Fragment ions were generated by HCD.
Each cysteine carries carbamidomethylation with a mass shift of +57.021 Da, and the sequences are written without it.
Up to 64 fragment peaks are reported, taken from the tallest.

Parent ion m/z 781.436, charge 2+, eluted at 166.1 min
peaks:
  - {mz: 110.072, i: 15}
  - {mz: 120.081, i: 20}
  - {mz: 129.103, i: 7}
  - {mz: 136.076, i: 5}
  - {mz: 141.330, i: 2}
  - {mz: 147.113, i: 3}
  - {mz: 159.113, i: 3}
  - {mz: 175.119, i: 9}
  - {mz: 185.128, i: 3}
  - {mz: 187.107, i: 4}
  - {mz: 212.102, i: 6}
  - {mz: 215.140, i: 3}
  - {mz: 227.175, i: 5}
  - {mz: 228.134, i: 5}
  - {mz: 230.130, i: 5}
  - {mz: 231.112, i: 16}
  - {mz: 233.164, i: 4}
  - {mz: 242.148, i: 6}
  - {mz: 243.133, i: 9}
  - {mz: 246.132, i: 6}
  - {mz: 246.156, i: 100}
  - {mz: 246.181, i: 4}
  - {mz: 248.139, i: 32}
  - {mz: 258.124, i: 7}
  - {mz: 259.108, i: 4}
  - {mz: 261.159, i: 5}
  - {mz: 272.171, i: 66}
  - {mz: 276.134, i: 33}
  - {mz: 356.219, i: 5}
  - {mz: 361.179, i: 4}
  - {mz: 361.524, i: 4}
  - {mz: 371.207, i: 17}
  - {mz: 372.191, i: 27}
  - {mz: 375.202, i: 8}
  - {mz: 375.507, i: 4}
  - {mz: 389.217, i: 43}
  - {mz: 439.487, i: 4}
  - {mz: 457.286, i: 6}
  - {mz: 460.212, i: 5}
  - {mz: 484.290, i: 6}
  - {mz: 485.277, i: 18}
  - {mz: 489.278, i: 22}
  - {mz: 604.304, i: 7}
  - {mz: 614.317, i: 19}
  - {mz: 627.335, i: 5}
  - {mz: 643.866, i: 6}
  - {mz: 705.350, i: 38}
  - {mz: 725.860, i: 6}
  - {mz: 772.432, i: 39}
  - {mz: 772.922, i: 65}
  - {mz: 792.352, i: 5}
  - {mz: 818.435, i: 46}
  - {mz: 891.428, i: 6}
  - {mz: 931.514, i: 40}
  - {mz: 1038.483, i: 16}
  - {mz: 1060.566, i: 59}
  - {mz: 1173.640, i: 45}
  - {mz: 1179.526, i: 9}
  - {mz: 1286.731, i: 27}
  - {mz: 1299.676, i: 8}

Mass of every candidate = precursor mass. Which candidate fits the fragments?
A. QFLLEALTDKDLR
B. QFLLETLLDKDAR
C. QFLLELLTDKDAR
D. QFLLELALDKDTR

Answer: C
Per candidate, the matched b and y ions number 8 for A, 12 for B, 14 for C and 9 for D.

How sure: 99%
Labelled peaks:
175.119 y1
246.156 y2
361.179 y3
489.278 y4
604.304 y5
705.350 y6
818.435 y7
931.514 y8
1060.566 y9
1173.640 y10
1286.731 y11
643.866 y11++
276.134 b2
389.217 b3
258.124 b2-H2O
259.108 b2-NH3
371.207 b3-H2O
372.191 b3-NH3
484.290 b4-H2O
485.277 b4-NH3
614.317 b5-NH3
1299.676 b11-NH3
248.139 a2
772.432 precursor-H2O++
772.922 precursor-NH3++
215.140 int LT
227.175 int LL
233.164 int FL-CO
243.133 int LE
261.159 int FL
356.219 int LLE
120.081 imm(F)